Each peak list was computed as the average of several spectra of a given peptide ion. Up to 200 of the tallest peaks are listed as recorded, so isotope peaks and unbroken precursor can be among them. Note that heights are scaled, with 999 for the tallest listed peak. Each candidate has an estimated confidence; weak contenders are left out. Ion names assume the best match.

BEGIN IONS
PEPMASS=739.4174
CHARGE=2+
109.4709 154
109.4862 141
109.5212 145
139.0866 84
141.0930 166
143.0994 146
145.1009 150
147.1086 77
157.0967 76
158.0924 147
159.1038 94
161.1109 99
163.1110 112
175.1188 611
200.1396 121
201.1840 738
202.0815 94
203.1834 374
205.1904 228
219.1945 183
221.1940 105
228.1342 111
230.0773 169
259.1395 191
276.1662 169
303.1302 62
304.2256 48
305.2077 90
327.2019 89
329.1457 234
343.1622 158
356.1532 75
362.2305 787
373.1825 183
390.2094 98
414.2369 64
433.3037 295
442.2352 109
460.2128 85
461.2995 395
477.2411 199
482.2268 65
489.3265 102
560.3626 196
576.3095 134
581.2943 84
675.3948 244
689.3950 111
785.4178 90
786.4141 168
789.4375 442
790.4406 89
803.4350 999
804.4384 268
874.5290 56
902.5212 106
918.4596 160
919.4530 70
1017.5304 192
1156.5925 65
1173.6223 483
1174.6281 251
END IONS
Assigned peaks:
y1 175.1188
y2 276.1662
y3 390.2094
y4 477.2411
y5 576.3095
y6 689.3950
y7 803.4350
y8 918.4596
y9 1017.5304
b1 362.2305
b2 461.2995
b3 560.3626
b4 675.3948
b5 789.4375
b6 902.5212
y1-NH3 158.0924
y2-NH3 259.1395
y3-NH3 373.1825
y4-NH3 460.2128
y7-H2O 785.4178
y7-NH3 786.4141
a2 433.3037
a6 874.5290
NL-CO internal 200.1396
SN internal 202.0815
NL internal 228.1342
DN internal 230.0773
SNT internal 303.1302
NLV internal 327.2019
VDN internal 329.1457
DNL internal 343.1622
NLVS internal 414.2369
VDNL internal 442.2352
cleaved tag 305.2077
b5 iso1 790.4406
y7 iso1 804.4384
y8 iso1 919.4530
Candidate: (+304.21)-GVVDNLVSNTR - confident
Modified residues: an iTRAQ 8-plex tag on the N-terminus
Theoretical neutral mass: 1476.8203 Da
Explained intensity: 65%
Taxon: Arabidopsis thaliana

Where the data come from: The sample was prepared from Arabidopsis thaliana. Peptide fragmentation: HCD.